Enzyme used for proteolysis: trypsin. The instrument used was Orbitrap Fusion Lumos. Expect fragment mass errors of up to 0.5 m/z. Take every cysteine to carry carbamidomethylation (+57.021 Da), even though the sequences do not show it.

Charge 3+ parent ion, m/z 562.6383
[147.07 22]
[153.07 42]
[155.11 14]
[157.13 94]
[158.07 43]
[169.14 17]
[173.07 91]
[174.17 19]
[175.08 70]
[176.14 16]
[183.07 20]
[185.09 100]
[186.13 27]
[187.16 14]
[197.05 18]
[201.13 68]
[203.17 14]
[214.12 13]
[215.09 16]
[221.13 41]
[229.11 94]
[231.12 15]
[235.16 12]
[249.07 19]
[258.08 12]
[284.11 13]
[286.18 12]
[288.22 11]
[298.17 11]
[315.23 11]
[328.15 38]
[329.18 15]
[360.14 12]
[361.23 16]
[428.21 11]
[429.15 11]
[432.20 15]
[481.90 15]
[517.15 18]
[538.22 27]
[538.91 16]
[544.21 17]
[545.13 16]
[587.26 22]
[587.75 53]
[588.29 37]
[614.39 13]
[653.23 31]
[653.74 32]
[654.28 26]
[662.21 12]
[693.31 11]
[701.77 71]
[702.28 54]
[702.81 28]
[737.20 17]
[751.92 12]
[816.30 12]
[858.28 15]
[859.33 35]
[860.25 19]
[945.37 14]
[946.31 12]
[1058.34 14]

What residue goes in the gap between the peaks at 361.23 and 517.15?
Gap 155.92: arginine (R), residue mass 156.10.

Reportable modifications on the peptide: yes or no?
No modifications to list.

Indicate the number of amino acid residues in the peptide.
Length: 15 residues.

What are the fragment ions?
- y1+ +R, 175.08
- y3+ +GE, 361.23
- y4+ +R, 517.15
- y8++, 481.90
- y9++ +I, 538.22
- y10++ +V, 587.75
- y11++ +M, 653.74
- y12++ +P, 701.77
- b2+ +AL, 185.09
- b3+ +V, 284.11
- y2-H2O+, 286.18
- a2+ or y1-H2O+, 157.13

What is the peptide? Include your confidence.
ALVPMVIEQTSRGER (confident, 99%)

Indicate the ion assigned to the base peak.
m/z 185.09 corresponds to b2+, i.e. the first 2 residues (AL), charge 1+.

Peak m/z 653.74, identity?
The ion at m/z 653.74 is y11++, corresponding to the last 11 residues (MVIEQTSRGER), charge 2+.